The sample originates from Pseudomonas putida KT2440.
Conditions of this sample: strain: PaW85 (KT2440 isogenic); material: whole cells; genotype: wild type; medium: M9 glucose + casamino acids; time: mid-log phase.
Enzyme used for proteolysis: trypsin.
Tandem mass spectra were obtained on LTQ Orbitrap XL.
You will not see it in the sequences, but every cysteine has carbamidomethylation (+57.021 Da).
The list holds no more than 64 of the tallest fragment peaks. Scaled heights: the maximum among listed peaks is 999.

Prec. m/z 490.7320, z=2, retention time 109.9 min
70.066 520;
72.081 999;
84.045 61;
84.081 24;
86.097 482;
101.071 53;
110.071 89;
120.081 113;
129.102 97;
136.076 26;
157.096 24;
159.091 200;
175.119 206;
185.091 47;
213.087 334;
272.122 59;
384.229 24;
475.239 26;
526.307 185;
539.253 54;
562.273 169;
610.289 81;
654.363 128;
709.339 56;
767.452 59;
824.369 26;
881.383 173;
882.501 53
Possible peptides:
1. VGDFSGGWR | near certain
Bonds covered: 6 of 8
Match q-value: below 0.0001
Protein: Probable ATP-binding protein YheS (yheS, Q88RD6)
Observed mass: 979.449 Da
Peaks accounted for: 72.081 = imm. V, 120.081 = imm. F, 129.102 = a(2)+, 157.096 = b(2)+, 159.091 = imm. W, 175.119 = y(1)+, 272.122 = b(3)+, 475.239 = y(4)+, 562.273 = y(5)+, 709.339 = y(6)+, 824.369 = y(7)+, 881.383 = y(8)+